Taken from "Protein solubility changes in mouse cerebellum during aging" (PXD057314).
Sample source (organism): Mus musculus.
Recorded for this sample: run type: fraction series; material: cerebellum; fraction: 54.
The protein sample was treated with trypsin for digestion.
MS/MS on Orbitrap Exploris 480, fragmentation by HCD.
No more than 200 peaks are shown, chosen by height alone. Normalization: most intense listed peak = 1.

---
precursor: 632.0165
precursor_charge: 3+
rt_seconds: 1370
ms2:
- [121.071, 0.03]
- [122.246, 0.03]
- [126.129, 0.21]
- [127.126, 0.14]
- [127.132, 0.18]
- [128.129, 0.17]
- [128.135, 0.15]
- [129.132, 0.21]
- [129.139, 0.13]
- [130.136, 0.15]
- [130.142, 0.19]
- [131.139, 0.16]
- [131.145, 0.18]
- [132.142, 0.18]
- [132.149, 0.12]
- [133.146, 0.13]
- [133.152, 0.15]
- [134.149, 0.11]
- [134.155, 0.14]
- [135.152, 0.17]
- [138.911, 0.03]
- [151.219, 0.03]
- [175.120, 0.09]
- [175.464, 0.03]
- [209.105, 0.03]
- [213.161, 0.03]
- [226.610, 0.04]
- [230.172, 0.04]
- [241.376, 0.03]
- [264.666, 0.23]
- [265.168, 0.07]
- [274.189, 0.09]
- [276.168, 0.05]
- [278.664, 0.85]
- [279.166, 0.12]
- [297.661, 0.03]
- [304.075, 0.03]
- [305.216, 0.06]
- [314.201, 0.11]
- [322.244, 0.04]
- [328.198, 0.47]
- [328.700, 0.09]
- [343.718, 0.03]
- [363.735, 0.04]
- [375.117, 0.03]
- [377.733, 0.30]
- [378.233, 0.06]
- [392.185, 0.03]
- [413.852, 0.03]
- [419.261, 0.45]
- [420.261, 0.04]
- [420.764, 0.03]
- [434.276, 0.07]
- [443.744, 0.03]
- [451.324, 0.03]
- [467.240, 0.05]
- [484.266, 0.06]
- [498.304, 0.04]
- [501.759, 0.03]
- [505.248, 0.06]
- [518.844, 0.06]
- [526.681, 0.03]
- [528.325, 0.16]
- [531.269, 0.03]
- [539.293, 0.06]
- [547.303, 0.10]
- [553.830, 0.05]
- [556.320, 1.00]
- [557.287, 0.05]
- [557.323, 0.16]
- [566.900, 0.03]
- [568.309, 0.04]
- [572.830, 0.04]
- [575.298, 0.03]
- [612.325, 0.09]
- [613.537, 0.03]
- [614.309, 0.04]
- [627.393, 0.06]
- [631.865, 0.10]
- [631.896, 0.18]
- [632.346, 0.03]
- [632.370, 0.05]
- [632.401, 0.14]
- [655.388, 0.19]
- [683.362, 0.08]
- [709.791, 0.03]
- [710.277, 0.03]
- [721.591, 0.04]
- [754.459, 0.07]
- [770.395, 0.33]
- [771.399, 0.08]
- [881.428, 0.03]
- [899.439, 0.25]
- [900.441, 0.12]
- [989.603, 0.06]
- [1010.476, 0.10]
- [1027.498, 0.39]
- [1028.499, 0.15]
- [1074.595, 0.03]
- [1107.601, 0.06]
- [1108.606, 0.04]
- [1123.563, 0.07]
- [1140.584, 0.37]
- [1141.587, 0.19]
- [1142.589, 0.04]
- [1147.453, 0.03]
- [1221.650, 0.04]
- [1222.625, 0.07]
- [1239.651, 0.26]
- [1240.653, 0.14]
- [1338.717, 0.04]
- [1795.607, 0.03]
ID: [+304.2071]-NHVVLQESAQHATR, 99%
PTMs: a TMTpro tag on the N-terminus
Molecular formula: C74[13C]7H133N25[15N]2O25
Explained intensity: 81%
From protein: CWF19-like protein 1 (Cwf19l1, Q8CI33)
Species: Mus musculus
Annotated peaks:
- b2, 556.320
- b2++, 278.664
- b3++, 328.198
- b1, 419.261
- y9, 1027.498
- y10, 1140.584
- y7, 770.395
- b4++, 377.733
- y11, 1239.651
- y8, 899.439
- reporter ion, 126.129
- reporter ion, 129.132
- reporter ion, 130.142
- b3, 655.388
- y10 iso1, 1141.587
- reporter ion, 131.145
- reporter ion, 127.132
- reporter ion, 132.142
- reporter ion, 128.129
- reporter ion, 135.152
- b2 iso1, 557.323
- a2, 528.325
- reporter ion, 131.139
- reporter ion, 128.135
- y9 iso1, 1028.499
- reporter ion, 133.152
- reporter ion, 130.136
- reporter ion, 127.126
- reporter ion, 134.155
- y11 iso1, 1240.653
- reporter ion, 133.146
- reporter ion, 129.139
- reporter ion, 132.149
- y8 iso1, 900.441
- b2++ iso1, 279.166
- reporter ion, 134.149
- y9-NH3, 1010.476
- y5, 612.325
- y1, 175.120
- b3++ iso1, 328.700
- y7 iso1, 771.399
- y6, 683.362
- b4, 754.459
- b5++, 434.276
- y10-NH3, 1123.563
- y11-NH3, 1222.625
- b4++ iso1, 378.233
- b2-NH3, 539.293
- y4, 484.266
- y9-H2O++, 505.248
- a3, 627.393
- cleaved tag, 305.216
- y4-NH3, 467.240
- y2, 276.168
- y10 iso2, 1142.589
- y12, 1338.717
- y11-H2O, 1221.650
- b1 iso1, 420.261
- b6++, 498.304
- internal-HA, 209.105
- y8-H2O, 881.428
- y5-H2O++, 297.661
- internal-VL, 213.161